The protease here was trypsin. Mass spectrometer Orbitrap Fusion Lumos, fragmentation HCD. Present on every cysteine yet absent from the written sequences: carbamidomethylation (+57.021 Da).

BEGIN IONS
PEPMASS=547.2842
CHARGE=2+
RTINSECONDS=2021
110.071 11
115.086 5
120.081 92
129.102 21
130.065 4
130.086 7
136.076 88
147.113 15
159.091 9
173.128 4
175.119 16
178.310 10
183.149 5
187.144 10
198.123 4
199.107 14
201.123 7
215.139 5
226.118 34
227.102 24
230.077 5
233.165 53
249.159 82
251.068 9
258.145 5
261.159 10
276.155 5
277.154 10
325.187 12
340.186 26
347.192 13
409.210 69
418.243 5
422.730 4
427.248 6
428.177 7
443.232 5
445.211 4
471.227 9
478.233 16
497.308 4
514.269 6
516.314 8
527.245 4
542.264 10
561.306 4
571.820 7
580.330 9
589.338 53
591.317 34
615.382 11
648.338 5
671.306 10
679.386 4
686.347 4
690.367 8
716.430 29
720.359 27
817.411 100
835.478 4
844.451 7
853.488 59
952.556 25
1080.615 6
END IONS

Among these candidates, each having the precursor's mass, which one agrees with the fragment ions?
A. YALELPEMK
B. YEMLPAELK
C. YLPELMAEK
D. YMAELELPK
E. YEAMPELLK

C, i.e. YLPELMAEK.

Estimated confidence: very strong, 99%
Fragment matches:
129.102 y1-H2O
130.086 y1-NH3
136.076 imm. Y
147.113 y1
249.159 a2
258.145 y2-H2O
276.155 y2
277.154 b2
340.186 LPE internal
347.192 y3
409.210 y7^2
445.211 ELMA internal
471.227 PELM internal
478.233 y4
542.264 PELMA internal
591.317 y5
671.306 PELMAE internal
720.359 y6
817.411 y7
Further peaks fit a co-eluting peptide: FLSDPQVHTVLVER, 3+, precursor 547.30. Ions: y1 175.119, b2 261.159, y4 516.314, y5 615.382, y6 716.430, y7 853.488, y8 952.556, y9 1080.615